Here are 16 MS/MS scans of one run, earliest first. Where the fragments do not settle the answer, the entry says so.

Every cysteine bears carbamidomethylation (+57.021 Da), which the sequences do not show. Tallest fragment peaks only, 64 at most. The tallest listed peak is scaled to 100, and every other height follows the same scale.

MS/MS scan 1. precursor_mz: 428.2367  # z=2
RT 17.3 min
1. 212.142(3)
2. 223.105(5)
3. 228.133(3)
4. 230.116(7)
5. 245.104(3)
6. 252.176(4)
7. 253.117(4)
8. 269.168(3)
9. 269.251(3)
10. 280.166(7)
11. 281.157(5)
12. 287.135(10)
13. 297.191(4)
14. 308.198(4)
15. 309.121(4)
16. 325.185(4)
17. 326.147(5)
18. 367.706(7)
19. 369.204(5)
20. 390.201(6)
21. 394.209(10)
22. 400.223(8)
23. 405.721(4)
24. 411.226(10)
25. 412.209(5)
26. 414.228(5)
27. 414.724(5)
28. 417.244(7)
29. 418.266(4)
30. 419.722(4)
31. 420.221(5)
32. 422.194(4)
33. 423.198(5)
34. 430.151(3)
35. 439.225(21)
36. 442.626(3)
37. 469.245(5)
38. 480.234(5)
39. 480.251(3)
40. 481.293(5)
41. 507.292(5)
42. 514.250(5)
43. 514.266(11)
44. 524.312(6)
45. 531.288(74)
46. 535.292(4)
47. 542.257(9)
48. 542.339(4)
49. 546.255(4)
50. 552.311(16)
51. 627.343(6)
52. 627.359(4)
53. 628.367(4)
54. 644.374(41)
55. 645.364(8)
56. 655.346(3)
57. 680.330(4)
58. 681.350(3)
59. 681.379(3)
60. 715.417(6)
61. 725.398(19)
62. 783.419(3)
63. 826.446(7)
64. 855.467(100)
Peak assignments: no ion series assigned
Likeliest peptide: no reliable match

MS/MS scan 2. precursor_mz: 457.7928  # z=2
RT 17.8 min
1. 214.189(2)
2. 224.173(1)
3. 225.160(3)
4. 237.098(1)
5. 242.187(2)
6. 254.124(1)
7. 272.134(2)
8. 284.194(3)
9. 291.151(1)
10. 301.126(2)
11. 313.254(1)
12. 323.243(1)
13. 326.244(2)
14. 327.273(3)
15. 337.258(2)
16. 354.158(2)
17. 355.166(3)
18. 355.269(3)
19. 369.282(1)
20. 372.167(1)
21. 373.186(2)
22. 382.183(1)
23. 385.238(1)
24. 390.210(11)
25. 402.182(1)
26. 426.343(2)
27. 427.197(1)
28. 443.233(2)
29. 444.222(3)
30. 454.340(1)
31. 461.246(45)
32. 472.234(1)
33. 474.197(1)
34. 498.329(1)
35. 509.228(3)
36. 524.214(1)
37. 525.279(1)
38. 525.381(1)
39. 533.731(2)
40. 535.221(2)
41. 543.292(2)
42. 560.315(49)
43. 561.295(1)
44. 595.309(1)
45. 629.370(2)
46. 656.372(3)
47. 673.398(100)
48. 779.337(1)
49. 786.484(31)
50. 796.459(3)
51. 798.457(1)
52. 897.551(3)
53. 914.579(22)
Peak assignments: no ion series assigned
Likeliest peptide: not identified

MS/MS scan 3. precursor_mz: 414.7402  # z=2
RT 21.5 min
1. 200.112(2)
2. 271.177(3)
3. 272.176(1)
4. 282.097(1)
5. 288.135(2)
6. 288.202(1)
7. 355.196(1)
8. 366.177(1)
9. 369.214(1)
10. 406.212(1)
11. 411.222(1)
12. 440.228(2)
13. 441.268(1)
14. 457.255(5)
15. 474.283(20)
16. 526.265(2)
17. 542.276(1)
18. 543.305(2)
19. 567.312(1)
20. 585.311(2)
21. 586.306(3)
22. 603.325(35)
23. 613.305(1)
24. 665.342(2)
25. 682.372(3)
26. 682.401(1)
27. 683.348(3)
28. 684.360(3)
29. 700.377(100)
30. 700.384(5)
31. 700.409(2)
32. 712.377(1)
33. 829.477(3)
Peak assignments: no ion series assigned
Likeliest peptide: no confident match

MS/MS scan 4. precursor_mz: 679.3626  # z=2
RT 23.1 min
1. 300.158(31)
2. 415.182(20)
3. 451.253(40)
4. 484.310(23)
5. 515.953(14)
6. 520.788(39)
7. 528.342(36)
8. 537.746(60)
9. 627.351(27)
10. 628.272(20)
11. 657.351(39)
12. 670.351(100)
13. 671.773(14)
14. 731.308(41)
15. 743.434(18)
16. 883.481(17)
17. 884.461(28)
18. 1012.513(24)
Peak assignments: no ion series assigned
Likeliest peptide: no confident match

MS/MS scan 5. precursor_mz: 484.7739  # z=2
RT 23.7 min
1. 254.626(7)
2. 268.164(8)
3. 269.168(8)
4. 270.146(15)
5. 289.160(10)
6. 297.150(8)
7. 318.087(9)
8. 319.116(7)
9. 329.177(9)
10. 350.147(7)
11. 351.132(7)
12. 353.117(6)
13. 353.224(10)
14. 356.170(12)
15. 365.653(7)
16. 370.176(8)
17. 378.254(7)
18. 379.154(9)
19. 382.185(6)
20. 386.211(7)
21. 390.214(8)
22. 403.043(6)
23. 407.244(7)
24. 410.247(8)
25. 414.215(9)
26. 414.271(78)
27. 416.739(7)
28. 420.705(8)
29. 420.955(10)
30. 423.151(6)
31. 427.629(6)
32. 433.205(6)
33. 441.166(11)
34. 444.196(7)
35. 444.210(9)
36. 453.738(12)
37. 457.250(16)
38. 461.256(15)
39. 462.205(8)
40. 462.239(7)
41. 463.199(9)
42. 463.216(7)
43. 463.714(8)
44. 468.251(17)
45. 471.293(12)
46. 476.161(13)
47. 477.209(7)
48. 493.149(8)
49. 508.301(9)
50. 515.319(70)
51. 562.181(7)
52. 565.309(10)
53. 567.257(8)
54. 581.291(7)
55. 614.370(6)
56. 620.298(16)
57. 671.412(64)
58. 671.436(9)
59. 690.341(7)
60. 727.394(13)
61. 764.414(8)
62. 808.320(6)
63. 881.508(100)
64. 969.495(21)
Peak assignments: no ion series assigned
Likeliest peptide: unknown

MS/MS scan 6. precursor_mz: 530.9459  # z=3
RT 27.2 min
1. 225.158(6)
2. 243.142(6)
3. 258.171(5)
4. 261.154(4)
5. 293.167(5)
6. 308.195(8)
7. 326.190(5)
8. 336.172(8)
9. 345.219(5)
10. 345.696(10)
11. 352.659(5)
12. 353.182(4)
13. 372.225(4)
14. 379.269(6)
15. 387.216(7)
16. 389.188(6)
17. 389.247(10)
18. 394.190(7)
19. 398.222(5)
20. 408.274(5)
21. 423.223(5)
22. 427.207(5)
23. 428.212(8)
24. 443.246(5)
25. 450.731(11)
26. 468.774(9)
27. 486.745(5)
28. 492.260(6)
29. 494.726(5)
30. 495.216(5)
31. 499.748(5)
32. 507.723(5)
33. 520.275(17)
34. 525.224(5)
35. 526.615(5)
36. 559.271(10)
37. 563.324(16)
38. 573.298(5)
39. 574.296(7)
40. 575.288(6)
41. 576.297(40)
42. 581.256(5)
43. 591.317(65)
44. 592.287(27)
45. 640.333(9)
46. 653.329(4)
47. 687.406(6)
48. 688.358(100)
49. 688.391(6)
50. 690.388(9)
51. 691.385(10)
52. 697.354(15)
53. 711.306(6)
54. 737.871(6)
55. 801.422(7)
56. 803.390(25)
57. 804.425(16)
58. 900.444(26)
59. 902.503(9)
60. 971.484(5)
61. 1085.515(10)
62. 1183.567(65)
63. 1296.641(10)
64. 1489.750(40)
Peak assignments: no ion series assigned
Likeliest peptide: unidentified
Some peaks fit a peptide that may have been co-isolated: VPPLPDAPDPSDKNK (3+), giving y2+ at 261.154, y6+ at 688.358, y7+ at 803.390, y8+ at 900.444, y9+ at 971.484, y12+ at 1296.641

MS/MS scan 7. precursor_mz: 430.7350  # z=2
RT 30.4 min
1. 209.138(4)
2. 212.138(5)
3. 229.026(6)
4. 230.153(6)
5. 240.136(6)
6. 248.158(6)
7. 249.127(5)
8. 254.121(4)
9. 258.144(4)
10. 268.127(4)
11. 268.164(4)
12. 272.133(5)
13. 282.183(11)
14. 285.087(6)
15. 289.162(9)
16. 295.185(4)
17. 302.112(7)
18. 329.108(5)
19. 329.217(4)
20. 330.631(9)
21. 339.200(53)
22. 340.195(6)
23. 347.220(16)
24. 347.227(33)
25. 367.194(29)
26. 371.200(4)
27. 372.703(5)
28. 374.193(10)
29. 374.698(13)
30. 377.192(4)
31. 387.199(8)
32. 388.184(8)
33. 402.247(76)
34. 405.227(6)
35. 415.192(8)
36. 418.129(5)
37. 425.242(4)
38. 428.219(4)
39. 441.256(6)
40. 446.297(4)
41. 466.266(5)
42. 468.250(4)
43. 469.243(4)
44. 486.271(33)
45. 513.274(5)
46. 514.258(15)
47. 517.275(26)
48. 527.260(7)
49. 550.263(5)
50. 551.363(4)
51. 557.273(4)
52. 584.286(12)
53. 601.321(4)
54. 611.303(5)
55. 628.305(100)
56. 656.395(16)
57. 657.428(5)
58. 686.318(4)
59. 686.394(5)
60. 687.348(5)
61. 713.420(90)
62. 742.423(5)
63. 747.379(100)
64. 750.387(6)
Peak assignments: no ion series assigned
Likeliest peptide: none found

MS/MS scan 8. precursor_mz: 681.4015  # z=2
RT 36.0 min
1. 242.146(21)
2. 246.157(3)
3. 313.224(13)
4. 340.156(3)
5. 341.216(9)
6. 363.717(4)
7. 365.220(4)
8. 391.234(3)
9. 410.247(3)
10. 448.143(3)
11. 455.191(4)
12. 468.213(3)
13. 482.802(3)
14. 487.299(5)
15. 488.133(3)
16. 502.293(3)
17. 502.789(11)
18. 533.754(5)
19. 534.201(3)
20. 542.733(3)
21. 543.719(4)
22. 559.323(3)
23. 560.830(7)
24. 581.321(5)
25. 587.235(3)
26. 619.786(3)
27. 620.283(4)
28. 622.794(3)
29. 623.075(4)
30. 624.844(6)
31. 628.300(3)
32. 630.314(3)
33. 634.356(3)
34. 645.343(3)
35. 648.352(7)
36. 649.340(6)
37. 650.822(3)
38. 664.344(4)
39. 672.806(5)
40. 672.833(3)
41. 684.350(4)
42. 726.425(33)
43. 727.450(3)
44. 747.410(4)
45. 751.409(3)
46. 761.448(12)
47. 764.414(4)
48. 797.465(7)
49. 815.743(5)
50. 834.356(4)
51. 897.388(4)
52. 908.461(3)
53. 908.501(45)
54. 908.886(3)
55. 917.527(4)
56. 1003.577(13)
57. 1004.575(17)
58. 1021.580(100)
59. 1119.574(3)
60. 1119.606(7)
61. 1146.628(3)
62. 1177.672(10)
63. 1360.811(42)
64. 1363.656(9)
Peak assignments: no ion series assigned
Likeliest peptide: no reliable match

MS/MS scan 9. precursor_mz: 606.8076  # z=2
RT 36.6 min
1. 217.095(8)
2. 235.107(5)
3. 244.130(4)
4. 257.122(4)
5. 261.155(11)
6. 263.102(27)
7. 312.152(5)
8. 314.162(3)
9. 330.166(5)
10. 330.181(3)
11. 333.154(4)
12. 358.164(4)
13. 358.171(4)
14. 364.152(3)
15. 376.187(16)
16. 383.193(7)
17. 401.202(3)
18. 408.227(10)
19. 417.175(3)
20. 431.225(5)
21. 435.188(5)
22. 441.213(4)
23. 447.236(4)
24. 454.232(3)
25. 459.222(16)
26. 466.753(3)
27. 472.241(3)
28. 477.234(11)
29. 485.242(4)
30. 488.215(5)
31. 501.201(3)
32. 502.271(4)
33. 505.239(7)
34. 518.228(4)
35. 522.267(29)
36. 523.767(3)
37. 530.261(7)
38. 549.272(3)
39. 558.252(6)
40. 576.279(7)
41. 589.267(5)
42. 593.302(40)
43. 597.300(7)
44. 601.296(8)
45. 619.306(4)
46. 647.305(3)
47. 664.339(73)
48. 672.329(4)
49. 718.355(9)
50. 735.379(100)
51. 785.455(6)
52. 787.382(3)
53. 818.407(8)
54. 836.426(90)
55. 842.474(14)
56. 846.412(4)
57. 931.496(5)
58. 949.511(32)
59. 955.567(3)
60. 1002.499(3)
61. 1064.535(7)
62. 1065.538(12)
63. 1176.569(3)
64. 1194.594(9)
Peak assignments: no ion series assigned
Likeliest peptide: no reliable match
Some peaks fit a peptide that may have been co-isolated: FDLTAAANFNK (2+), giving y2+ at 261.155, b2+ at 263.102, b3+ at 376.187, y3+ at 408.227, b4+ at 477.234, y4+ at 522.267, y5+ at 593.302, b6+ at 619.306, y6+ at 664.339, y7+ at 735.379, y8+ at 836.426, y9+ at 949.511, y10+ at 1064.535

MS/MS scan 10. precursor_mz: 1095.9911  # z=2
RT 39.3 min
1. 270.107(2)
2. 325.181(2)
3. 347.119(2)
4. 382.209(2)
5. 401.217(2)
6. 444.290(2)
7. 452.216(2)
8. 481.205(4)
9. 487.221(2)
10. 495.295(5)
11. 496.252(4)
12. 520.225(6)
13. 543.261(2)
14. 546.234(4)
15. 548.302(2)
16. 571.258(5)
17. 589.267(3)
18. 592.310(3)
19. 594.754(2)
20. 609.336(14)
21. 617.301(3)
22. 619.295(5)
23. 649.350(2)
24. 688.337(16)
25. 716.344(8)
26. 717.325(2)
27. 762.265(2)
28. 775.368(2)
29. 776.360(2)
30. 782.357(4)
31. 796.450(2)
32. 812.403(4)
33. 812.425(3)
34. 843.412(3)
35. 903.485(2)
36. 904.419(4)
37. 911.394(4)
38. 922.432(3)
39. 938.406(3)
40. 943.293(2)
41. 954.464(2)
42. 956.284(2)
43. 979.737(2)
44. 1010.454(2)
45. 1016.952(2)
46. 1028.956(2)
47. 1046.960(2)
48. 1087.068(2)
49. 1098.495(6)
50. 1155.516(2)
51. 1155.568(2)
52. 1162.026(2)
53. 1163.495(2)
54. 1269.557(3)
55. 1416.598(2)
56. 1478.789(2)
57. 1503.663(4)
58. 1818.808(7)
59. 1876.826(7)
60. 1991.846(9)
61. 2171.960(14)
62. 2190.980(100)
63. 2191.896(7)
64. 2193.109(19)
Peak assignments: no ion series assigned
Likeliest peptide: none found
Some peaks fit a peptide that may have been co-isolated: VTDGPFASFNGSVEYVDEEK (2+), giving y4+ at 520.225, y5+ at 619.295, b8+ at 775.368, y6+ at 782.357, y7+ at 911.394, b9+ at 922.432

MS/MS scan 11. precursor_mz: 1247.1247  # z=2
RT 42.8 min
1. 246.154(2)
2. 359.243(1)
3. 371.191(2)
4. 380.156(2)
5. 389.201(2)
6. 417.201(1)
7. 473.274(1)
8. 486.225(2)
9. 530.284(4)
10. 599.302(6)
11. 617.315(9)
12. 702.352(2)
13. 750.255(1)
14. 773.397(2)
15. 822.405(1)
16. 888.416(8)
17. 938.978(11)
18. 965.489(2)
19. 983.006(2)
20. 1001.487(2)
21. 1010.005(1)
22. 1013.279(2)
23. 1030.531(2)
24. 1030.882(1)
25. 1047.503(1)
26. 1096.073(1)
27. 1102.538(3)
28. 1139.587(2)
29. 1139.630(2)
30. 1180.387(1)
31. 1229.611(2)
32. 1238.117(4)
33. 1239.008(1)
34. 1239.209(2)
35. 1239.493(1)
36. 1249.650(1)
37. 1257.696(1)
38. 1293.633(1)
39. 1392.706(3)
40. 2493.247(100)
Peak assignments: no ion series assigned
Likeliest peptide: unidentified

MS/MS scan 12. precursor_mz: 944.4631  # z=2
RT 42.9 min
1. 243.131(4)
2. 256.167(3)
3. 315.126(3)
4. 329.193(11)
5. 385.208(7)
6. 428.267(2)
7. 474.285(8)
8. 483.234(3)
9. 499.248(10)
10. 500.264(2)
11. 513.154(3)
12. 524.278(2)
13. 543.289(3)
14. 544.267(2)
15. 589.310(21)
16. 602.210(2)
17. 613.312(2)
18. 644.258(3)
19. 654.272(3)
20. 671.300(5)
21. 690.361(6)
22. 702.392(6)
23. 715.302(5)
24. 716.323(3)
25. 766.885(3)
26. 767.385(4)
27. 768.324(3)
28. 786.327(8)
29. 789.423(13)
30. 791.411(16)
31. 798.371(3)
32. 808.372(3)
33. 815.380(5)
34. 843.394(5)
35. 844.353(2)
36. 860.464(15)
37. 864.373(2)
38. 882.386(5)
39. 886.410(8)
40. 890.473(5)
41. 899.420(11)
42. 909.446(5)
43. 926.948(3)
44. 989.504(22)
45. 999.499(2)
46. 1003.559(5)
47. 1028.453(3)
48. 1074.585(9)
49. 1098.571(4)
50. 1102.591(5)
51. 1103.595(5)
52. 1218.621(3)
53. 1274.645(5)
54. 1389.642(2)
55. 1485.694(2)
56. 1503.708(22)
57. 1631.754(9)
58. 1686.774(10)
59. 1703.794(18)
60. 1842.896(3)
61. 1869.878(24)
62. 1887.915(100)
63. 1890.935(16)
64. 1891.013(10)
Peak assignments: no ion series assigned
Likeliest peptide: no confident match
Some peaks fit a peptide that may have been co-isolated: IEVDSDGVALVTFDVPGR (2+), giving y3+ at 329.193, y5+ at 543.289, y6+ at 690.361, b8+ at 815.380, b9+ at 886.410, y8+ at 890.473, b10+ at 999.499, y9+ at 1003.559, b11+ at 1098.571

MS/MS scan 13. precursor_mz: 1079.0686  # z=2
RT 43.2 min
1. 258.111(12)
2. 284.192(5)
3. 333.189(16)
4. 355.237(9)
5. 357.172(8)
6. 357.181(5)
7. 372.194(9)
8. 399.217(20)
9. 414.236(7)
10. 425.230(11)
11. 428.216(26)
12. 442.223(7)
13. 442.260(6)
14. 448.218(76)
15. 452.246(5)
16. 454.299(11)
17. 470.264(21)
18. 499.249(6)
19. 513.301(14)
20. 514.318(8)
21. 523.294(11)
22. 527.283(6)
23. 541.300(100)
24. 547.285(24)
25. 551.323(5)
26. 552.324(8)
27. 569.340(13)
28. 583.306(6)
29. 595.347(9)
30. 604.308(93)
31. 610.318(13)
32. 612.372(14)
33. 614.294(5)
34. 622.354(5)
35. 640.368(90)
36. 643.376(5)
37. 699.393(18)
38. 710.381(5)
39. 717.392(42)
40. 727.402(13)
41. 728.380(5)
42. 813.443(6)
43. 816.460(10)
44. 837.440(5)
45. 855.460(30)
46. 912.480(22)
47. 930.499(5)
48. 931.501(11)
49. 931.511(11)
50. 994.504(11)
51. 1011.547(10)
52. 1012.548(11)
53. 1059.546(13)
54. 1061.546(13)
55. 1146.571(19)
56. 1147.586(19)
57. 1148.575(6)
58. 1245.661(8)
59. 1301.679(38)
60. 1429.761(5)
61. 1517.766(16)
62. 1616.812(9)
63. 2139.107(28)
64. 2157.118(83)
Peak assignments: no ion series assigned
Likeliest peptide: no reliable match
Some peaks fit a peptide that may have been co-isolated: AVADALVSQGVSQNVLGVDWK (2+), giving y2+ at 333.189, b5+ at 428.216, y3+ at 448.218, b6+ at 541.300, y4+ at 547.285, y5+ at 604.308, b7+ at 640.368, y6+ at 717.392, b8+ at 727.402, y7+ at 816.460, b9+ at 855.460, b10+ at 912.480, y8+ at 930.499, b11+ at 1011.547, y12+ at 1301.679

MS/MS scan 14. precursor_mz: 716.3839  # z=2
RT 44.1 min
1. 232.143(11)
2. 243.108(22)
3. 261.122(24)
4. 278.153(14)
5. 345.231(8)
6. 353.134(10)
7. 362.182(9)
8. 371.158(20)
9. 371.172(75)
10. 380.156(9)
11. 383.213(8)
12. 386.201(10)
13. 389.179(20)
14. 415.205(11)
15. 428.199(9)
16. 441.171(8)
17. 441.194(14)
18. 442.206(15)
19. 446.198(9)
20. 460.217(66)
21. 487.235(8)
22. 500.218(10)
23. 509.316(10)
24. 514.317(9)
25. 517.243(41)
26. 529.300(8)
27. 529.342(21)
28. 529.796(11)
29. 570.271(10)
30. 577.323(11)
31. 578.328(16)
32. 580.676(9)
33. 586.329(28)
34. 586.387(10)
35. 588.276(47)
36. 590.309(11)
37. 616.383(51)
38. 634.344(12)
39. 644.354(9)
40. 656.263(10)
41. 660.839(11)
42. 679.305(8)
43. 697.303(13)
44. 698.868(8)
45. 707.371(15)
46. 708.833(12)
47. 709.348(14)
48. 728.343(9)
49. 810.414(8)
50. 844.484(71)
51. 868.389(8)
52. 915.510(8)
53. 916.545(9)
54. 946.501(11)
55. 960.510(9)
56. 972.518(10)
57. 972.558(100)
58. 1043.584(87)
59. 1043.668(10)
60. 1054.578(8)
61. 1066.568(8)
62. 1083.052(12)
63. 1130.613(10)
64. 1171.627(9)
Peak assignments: no ion series assigned
Likeliest peptide: unknown

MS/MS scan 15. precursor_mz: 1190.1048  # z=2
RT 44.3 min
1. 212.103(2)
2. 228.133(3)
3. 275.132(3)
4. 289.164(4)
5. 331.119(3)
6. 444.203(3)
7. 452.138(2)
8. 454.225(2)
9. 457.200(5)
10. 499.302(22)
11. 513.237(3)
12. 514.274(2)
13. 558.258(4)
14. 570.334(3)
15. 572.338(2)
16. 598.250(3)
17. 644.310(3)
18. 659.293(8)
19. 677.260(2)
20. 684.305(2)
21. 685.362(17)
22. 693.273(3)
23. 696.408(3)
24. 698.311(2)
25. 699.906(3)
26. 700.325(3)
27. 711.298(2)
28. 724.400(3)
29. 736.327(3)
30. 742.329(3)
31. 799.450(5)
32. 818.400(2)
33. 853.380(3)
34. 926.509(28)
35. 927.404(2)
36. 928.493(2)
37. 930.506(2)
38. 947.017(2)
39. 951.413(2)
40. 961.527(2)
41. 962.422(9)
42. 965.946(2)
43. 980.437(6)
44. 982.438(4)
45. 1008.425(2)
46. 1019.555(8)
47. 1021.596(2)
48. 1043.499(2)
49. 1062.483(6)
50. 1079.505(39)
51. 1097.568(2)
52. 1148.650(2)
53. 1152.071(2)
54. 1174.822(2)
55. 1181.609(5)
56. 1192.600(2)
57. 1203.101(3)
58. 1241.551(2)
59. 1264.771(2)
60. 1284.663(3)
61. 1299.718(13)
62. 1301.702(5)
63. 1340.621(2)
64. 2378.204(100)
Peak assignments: no ion series assigned
Likeliest peptide: no confident match
Some peaks fit a peptide that may have been co-isolated: NLNDTTSSFVPYIQIDAPINR (2+), giving b2+ at 228.133, y2+ at 289.164, y4+ at 499.302, y5+ at 570.334, y6+ at 685.362, y8+ at 926.509, b9+ at 980.437, b10+ at 1079.505

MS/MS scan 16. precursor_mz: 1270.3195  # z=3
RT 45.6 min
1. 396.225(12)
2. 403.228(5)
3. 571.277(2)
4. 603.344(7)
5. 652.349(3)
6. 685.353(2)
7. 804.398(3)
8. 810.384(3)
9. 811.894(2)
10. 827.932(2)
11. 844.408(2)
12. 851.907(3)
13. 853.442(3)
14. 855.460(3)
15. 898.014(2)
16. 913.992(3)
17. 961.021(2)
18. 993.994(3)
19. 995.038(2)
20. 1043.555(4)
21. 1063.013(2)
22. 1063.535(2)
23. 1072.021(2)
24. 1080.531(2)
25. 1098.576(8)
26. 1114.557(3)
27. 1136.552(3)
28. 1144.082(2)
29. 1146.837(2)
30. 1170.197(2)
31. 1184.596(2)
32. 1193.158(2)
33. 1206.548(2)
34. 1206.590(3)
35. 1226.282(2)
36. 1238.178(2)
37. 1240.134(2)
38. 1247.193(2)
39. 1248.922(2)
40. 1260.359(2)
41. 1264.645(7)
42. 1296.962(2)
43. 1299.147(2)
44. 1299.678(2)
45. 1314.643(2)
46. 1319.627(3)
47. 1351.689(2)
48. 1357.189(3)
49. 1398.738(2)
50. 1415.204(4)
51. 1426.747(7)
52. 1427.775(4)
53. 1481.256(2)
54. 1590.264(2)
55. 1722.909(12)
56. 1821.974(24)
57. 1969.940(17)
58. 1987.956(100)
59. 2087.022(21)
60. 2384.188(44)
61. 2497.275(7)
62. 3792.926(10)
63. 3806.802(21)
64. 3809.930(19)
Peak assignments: no ion series assigned
Likeliest peptide: no confident match
Some peaks fit a peptide that may have been co-isolated: ASGVVNTENLLNTLPQAVPGITSNVNNGSNGTATVDLR (3+), giving y3+ at 403.228, y5+ at 603.344, b11+ at 1098.576, b14+ at 1426.747, b17+ at 1722.909, b18+ at 1821.974

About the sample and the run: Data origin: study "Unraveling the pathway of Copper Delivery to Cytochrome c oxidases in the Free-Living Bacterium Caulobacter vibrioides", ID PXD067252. The sample is from Caulobacter vibrioides NA1000. Experimental condition: strain: NA1000; material: whole cells. Digestion was done with trypsin. Note that the instrument was timsTOF Pro.